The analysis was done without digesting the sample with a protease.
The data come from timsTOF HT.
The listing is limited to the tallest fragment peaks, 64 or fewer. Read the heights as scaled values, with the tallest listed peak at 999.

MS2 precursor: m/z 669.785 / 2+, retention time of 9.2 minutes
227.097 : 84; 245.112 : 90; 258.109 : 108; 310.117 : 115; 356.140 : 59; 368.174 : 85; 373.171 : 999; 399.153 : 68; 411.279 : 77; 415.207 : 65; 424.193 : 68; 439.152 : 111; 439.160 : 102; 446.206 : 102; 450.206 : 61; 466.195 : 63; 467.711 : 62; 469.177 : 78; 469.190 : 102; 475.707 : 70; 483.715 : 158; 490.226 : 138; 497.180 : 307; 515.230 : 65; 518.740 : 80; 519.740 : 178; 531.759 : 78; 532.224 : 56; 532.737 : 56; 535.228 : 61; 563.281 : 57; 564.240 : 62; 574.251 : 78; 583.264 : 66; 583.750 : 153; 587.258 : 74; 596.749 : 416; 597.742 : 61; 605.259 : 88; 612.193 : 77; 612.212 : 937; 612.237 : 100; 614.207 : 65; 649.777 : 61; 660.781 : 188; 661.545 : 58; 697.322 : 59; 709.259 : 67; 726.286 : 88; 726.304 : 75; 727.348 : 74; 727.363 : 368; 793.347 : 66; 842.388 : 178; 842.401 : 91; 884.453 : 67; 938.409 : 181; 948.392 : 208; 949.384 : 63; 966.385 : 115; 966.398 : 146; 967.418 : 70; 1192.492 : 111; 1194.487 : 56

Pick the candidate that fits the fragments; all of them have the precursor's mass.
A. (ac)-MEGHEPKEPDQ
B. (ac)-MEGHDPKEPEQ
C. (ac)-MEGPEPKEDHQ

B, peptide (ac)-MEGHDPKEPEQ. The number of matched b and y ions is 7 for A, 13 for B and 5 for C.

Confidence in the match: secure, 99%
Peak assignments: [(258.109, "y2-H2O"), (356.140, "y3-NH3"), (373.171, "y3"), (439.160, "internal EGHD"), (490.226, "y8 2+"), (497.180, "b4"), (518.740, "y9 2+"), (532.224, "b9 2+"), (574.251, "y10-H2O 2+"), (583.264, "y10 2+"), (596.749, "b10 2+"), (612.212, "b5"), (660.781, "prec-H2O 2+"), (709.259, "b6"), (727.363, "y6"), (842.388, "y7"), (938.409, "a8"), (948.392, "b8-H2O"), (966.398, "b8"), (1192.492, "b10")]